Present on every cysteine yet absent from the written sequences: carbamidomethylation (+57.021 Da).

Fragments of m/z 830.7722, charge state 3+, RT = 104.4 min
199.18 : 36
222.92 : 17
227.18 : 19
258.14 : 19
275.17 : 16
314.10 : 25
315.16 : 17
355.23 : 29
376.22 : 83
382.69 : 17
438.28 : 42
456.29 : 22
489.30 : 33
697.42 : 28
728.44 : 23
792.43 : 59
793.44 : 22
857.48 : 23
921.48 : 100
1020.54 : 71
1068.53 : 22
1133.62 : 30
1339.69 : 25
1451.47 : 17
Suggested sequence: IIQTLGATVDESELVEGM[+15.9949]VLTQK
Probability: 99%
Other candidates: none in contention
Modifications: oxidation on M18
Chemical formula: C107H184N26O39S
Calculated monoisotopic mass: 2489.2935 Da
Error: +0.5 ppm
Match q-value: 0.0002
Protein match: T-complex protein 1 subunit delta (RvY_01149-1, A0A1D1ULC8)
Organism: Ramazzottius varieornatus
Measured neutral mass: 2489.295 Da
Assigned peaks: {"a2": 199.18, "b2": 227.18, "y2-NH3": 258.14, "y2": 275.17, "b3": 355.23, "y3": 376.22, "b4-H2O": 438.28, "b4": 456.29, "y4": 489.30, "b7": 697.42, "y7": 792.43, "y8-CH4SO": 857.48, "y8": 921.48, "y9": 1020.54, "y20++": 1068.53, "y10": 1133.62, "b13-H2O": 1339.69}

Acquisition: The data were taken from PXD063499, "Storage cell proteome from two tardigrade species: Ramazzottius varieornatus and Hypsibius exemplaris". Species listed for the study: Ramazzottius varieornatus and Hypsibius exemplaris. Conditions of this sample: material: storage cells; treatment: starved 48 h. The protease here was trypsin. The instrument in this experiment was Orbitrap Exploris 480; ions were fragmented by HCD.